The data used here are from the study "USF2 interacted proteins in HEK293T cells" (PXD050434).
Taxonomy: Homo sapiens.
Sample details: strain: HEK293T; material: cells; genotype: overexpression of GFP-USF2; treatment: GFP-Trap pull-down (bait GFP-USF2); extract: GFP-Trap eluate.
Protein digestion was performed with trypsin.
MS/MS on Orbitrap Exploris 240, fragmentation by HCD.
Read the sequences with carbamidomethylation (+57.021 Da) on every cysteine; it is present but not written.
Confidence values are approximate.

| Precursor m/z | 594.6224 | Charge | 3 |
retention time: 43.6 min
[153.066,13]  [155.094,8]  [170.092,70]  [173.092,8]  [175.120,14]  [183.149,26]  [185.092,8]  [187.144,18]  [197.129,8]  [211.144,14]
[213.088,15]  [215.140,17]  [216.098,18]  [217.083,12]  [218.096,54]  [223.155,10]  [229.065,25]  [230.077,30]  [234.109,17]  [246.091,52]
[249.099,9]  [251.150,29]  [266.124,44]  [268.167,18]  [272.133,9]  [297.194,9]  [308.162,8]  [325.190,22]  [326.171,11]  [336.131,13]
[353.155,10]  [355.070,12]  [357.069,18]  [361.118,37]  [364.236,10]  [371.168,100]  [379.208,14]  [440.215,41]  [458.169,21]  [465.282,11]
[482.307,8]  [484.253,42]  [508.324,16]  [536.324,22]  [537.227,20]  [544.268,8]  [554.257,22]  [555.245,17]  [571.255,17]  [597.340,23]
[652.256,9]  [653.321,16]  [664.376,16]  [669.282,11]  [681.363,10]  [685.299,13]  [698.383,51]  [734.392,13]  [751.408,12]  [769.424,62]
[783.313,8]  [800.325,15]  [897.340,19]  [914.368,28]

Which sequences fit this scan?
1) NMDPLNDNVATLLHQS 0.99

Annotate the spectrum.
371.17 [y3+]; 769.42 [y7+]; 218.10 [a2+]; 246.09 [b2+]; 698.38 [y6+]; 266.12 [int. HQ]; 484.25 [y4+]; 440.22 [int. DPLN]; 361.12 [b3+]; 230.08 [int. ND]; 251.15 [int. LH]; 914.37 [b8+]; 183.15 [int. PL-CO]; 229.07 [b2-NH3+]; 597.34 [y5+]; 325.19 [int. PLN]; 554.26 [int. PLNDN]; 458.17 [b4+]; 897.34 [b8-NH3+]; 216.10 [y2-H2O+]; 187.14 [int. TL-CO]; 571.26 [b5+]; 234.11 [y2+]; 215.14 [int. TL]; 800.33 [b7+]; 213.09 [int. DP]; 211.14 [int. PL]; 379.21 [int. LHQ]; 685.30 [b6+]; 751.41 [y7-H2O+]; 217.08 [y2-NH3+]; 465.28 [int. TLLH]; 326.17 [int. DPL]; 364.24 [int. LLH]; 223.16 [int. LH-CO]; 681.36 [y6-NH3+]; 353.16 [y3-H2O+]; 173.09 [int. AT]; 197.13 [int. TL-H2O]; 185.09 [int. DP-CO]